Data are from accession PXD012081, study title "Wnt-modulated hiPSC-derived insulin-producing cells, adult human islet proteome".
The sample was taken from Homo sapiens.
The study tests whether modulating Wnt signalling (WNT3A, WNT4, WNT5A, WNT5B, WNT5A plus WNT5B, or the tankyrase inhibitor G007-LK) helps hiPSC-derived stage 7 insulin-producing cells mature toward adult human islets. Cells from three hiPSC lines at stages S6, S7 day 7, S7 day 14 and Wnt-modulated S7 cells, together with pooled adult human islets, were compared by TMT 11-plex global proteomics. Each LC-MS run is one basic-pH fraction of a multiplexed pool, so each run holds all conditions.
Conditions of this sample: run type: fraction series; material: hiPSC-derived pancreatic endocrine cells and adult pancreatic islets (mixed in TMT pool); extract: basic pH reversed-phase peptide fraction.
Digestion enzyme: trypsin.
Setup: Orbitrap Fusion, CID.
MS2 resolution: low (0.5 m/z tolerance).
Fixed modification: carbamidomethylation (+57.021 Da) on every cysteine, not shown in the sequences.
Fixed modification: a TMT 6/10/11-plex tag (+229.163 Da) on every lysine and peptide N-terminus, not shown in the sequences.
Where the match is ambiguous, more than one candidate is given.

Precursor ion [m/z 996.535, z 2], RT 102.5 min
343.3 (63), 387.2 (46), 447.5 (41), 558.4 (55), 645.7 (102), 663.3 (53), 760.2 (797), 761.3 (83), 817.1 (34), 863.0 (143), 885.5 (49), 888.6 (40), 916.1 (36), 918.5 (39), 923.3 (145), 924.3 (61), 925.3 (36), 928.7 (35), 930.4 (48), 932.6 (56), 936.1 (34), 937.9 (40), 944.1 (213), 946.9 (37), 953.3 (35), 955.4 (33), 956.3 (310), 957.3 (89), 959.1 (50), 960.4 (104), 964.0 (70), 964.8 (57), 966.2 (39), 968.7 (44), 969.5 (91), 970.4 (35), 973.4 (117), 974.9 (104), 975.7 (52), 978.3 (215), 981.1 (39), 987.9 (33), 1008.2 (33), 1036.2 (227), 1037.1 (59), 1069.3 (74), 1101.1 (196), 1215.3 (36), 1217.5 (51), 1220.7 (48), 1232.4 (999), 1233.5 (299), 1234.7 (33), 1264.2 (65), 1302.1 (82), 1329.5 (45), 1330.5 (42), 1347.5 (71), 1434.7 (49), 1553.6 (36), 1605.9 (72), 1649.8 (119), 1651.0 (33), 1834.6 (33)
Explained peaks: 387.2 -> y3, 956.3 -> y8, 1069.3 -> y9, 1232.4 -> y10, 1347.5 -> y11, 1434.7 -> y12, 1649.8 -> y14, 343.3 -> b1, 558.4 -> b3, 760.2 -> b5, 923.3 -> b6, 1036.2 -> b7, 1215.3 -> y10-17, 1329.5 -> y11-18, 1217.5 -> b9-17, 761.3 -> b5 M+1, 924.3 -> b6 M+1, 957.3 -> y8 M+1, 1037.1 -> b7 M+1, 1233.5 -> y10 M+1, 1651.0 -> y14 M+1
Best candidate: ISQSN(deam)YIPTQQDVLR (confidence 0.99)
Modifications: deamidation on N5
Monoisotopic mass: 1991.0527 Da
Share of listed intensity explained: 57%
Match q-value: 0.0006
From protein: Guanine nucleotide-binding protein G(i) subunit alpha-3 (GNAI3, P08754)
Residues: 162-176
Organism: Homo sapiens
Order not fixed by the main ion series: S2-Q3, P8-D12, V13-R15